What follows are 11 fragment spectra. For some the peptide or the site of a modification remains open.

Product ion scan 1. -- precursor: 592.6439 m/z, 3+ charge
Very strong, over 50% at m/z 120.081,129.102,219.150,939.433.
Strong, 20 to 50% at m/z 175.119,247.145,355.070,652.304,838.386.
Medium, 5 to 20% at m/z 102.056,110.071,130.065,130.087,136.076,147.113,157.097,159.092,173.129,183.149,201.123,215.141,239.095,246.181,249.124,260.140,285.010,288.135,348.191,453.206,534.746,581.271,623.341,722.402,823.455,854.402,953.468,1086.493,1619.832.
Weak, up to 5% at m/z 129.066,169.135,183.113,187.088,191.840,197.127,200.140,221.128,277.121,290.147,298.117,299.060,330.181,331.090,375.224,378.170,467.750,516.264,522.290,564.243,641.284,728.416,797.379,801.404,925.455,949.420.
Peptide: GVE(me)ERPDGVTVTFEVK (long shot); alternatively GVEE(me)RPDGVTVTFEVK (long shot); alternatively GVEER(me)PDGVTVTFEVK (long shot); alternatively GVEERPD(me)GVTVTFEVK (long shot)
Protein's organism: Bacillus subtilis
Interpreted peaks (top candidate): 102.056 (imm(E)); 120.081 (imm(F)); 129.102 (a2); 130.087 (y1-NH3); 147.113 (y1); 157.097 (b2); 246.181 (y2); 330.181 (int. VTF-H2O); 348.191 (int. VTF); 375.224 (y3); 522.290 (y4); 623.341 (y5); 722.402 (y6); 797.379 (b7); 801.404 (y14-H2O²⁺); 823.455 (y7); 854.402 (b8); 953.468 (b9); 1619.832 (y14)

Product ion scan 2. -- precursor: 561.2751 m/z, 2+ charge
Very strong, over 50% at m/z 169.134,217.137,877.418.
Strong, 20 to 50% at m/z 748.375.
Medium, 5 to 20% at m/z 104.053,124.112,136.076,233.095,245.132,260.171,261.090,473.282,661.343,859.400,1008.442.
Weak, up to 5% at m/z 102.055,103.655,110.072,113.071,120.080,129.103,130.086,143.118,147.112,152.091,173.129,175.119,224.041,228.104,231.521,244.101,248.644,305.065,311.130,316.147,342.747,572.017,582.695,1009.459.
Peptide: LMESGMNVAR(me) (toss-up)
Interpreted peaks: 102.055 (imm(E)); 104.053 (imm(M)); 217.137 (a2); 233.095 (int. ME-CO); 245.132 (b2); 260.171 (y2); 261.090 (int. ME); 473.282 (y4); 661.343 (y6); 748.375 (y7); 859.400 (y8-H2O); 877.418 (y8)

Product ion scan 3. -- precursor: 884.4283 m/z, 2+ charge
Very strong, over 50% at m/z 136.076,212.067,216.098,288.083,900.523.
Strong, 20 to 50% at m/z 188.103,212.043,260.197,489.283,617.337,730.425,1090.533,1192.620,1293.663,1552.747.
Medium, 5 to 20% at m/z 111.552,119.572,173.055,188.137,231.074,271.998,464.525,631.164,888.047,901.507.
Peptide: no confident match

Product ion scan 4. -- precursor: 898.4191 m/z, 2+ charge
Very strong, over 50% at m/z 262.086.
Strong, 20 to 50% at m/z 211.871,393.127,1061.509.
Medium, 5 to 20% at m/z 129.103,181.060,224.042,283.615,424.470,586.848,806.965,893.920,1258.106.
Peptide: NM(ox)MIDIGADDKEDAIK via the M+1 peak (toss-up)
Interpreted peaks: 129.103 (y1-H2O); 262.086 (b2); 393.127 (b3); 1061.509 (y10)

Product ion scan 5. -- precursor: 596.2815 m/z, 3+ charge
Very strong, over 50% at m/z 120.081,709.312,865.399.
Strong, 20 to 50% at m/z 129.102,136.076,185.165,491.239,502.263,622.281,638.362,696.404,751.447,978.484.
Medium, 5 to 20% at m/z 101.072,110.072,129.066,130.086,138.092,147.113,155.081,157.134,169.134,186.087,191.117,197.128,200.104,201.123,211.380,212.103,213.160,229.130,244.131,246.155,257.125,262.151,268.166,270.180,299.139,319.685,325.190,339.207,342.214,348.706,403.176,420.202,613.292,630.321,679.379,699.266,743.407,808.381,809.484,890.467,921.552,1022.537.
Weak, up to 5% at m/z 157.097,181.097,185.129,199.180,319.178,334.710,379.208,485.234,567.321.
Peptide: YYEENPTFIQPE(me)SR (toss-up)
Interpreted peaks: 101.072 (imm(Q)); 120.081 (imm(F)); 136.076 (imm(Y)); 262.151 (y2); 299.139 (a2); 485.234 (y4-NH3); 502.263 (y4); 613.292 (y5-NH3); 630.321 (y5); 699.266 (b5); 743.407 (y6); 890.467 (y7)

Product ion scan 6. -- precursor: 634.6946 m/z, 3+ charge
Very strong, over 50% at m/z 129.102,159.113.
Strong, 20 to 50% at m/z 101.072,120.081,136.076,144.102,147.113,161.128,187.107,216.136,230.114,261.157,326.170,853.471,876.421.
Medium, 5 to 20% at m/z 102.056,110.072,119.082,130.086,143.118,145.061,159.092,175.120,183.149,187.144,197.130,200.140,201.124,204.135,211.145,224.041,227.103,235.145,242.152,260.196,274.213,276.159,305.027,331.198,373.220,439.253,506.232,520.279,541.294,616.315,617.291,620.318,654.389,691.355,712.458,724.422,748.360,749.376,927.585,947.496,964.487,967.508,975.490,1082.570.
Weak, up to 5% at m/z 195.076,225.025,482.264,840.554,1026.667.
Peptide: REGYELQVSKPE(me)VIIK (very likely)
Elemental formula: C86H144N22O26 | Monoisotopic mass: 1901.0622 Da | Bonds covered: 9 of 15 | Protein's organism: Bacillus subtilis | Residues whose order the peaks leave open: R1-Y4, E5-L6, P11-V13
Interpreted peaks: 101.072 (imm(Q)); 102.056 (imm(E)); 129.102 (y1-H2O); 130.086 (y1-NH3); 136.076 (imm(Y)); 147.113 (y1); 187.144 (y3²⁺); 260.196 (y2); 506.232 (b4); 712.458 (y6); 748.360 (b6); 840.554 (y7); 876.421 (b7); 927.585 (y8); 947.496 (a8); 975.490 (b8)

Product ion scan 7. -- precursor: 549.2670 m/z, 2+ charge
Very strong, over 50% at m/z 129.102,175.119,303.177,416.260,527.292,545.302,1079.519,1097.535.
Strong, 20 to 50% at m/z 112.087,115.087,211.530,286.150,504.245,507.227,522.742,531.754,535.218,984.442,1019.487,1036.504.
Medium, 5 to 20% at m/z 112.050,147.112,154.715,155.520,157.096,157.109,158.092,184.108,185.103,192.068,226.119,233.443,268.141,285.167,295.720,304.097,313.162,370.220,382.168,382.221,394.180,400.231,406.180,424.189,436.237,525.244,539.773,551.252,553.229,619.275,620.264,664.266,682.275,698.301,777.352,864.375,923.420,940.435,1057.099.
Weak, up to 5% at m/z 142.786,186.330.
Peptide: GVSREEIQR with an aluminium ion in place of three protons (+23.958 Da) (unlocalised) (very likely)
Protein's organism: Bacillus subtilis
Interpreted peaks: 112.087 (imm(R-NH3)); 129.102 (a2); 157.096 (b2); 157.109 (y1-H2O); 158.092 (y1-NH3); 175.119 (y1); 226.119 (b3-H2O); 285.167 (y2-H2O); 286.150 (y2-NH3); 303.177 (y2); 382.221 (b4-H2O); 400.231 (b4); 416.260 (y3); 527.292 (y4-H2O); 535.218 (b5-H2O); 545.302 (y4); 553.229 (b5); 664.266 (b6-H2O); 682.275 (b6); 698.301 (y5); 777.352 (b7-H2O); 923.420 (b8)

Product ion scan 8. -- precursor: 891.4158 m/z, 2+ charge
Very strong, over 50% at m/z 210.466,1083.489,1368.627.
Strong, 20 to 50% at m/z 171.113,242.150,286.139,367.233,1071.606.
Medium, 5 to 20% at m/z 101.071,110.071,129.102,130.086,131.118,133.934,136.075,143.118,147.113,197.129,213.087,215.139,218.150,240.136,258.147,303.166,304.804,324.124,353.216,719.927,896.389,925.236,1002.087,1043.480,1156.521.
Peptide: GDIQPDLFE(me)NEYEAK (long shot); alternatively GDIQPDLFENE(me)YEAK (long shot); alternatively GDIQPDLFENEYE(me)AK (long shot)
Interpreted peaks (top candidate): 101.071 (imm(Q)); 129.102 (y1-H2O); 130.086 (y1-NH3); 136.075 (imm(Y)); 147.113 (y1); 218.150 (y2); 258.147 (a3); 286.139 (b3); 896.389 (y7); 1043.480 (y8); 1368.627 (y11)

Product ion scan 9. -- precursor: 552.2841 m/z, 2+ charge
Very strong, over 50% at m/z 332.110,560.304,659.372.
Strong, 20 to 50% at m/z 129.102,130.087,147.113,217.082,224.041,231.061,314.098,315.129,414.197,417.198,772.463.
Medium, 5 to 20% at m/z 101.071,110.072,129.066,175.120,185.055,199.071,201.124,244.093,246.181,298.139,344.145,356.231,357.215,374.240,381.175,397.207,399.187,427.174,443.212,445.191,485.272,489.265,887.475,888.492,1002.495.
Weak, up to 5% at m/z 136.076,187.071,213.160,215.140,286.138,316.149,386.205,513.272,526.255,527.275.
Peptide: TN(deam)DLVADQVK (near certain)
Elemental formula: C46H78N12O19 | Monoisotopic mass: 1102.5506 Da | Bonds covered: 9 of 9 | Protein's organism: Bacillus subtilis | Residues whose order the peaks leave open: none
Interpreted peaks: 101.071 (imm(Q)); 129.102 (y1-H2O); 130.087 (y1-NH3); 147.113 (y1); 187.071 (int. AD); 199.071 (b2-H2O); 213.160 (int. LV); 217.082 (b2); 231.061 (int. N(deam)D); 244.093 (int. DQ); 246.181 (y2); 286.138 (int. VAD); 314.098 (b3-H2O); 315.129 (int. ADQ); 332.110 (b3); 344.145 (int. N(deam)DL); 356.231 (y3-H2O); 357.215 (y3-NH3); 374.240 (y3); 414.197 (int. VADQ); 417.198 (a4); 443.212 (int. N(deam)DLV); 445.191 (b4); 489.265 (y4); 526.255 (b5-H2O); 560.304 (y5); 659.372 (y6); 772.463 (y7); 887.475 (y8); 1002.495 (y9)

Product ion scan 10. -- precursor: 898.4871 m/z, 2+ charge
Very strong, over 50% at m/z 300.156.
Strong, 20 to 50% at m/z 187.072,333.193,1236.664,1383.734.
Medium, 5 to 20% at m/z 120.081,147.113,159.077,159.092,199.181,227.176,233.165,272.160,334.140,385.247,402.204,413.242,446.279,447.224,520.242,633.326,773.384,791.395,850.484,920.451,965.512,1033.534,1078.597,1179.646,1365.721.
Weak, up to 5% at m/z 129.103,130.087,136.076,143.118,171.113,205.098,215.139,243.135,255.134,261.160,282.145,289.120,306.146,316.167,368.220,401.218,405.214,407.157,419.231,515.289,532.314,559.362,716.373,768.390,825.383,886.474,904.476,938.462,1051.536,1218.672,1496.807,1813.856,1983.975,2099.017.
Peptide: GELLFGTIDTW(kyn)LIWK (likely)
Interpreted peaks: 120.081 (imm(F)); 129.103 (y1-H2O); 130.087 (y1-NH3); 147.113 (y1); 159.077 (a2); 159.092 (imm(W)); 187.072 (b2); 199.181 (int. LL-CO); 205.098 (int. FG); 215.139 (int. TI); 227.176 (int. LL); 233.165 (int. LF-CO); 243.135 (int. EL); 261.160 (int. LF); 272.160 (a3); 282.145 (b3-H2O); 300.156 (b3); 306.146 (int. FGT); 316.167 (y2-NH3); 333.193 (y2); 385.247 (a4); 405.214 (int. TW(kyn)L); 407.157 (int. DTW(kyn)); 413.242 (b4); 419.231 (int. LFGT); 446.279 (y3); 520.242 (int. IDTW(kyn)); 559.362 (y4); 850.484 (y6); 965.512 (y7); 1078.597 (y8); 1179.646 (y9); 1236.664 (y10); 1365.721 (y11-H2O); 1383.734 (y11); 1496.807 (y12)

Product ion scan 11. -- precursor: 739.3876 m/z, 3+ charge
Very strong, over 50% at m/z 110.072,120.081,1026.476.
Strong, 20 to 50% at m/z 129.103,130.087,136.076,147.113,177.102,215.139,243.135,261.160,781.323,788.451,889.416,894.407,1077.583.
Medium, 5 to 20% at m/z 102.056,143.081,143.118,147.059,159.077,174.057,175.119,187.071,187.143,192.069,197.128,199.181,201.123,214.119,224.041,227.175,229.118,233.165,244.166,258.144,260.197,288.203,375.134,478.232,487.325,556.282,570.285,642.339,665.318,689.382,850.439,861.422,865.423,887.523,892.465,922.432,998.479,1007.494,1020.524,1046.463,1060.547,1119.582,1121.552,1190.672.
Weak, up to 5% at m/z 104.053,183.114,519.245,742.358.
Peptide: DLDRANGFHLW(kyn)VVSDNLLK (very likely)
Elemental formula: C99H154N28O30 | Monoisotopic mass: 2215.1386 Da | Bonds covered: 12 of 18 | Protein's organism: Bacillus subtilis | Residues whose order the peaks leave open: D1-L2, D3-G7, S14-D15
Interpreted peaks: 110.072 (imm(H)); 120.081 (imm(F)); 129.103 (y1-H2O); 130.087 (y1-NH3); 147.113 (y1); 187.143 (y3²⁺); 199.181 (int. LL-CO); 201.123 (a2); 227.175 (int. LL); 229.118 (b2); 244.166 (y4²⁺); 260.197 (y2); 487.325 (y4); 570.285 (b10²⁺); 665.318 (b11²⁺); 689.382 (y6); 742.358 (b7); 788.451 (y7); 850.439 (y15-NH3²⁺); 861.422 (a8); 865.423 (b15²⁺); 887.523 (y8); 889.416 (b8); 922.432 (b16²⁺); 998.479 (a9); 1026.476 (b9); 1077.583 (y9); 1121.552 (b10-H2O); 1190.672 (y10)

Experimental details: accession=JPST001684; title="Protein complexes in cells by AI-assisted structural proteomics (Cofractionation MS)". The sample material stems from Bacillus subtilis subsp. subtilis str. 168. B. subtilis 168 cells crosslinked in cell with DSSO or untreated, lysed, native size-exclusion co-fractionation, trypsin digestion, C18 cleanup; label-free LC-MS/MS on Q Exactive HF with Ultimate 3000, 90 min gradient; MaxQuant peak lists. The protease here was trypsin.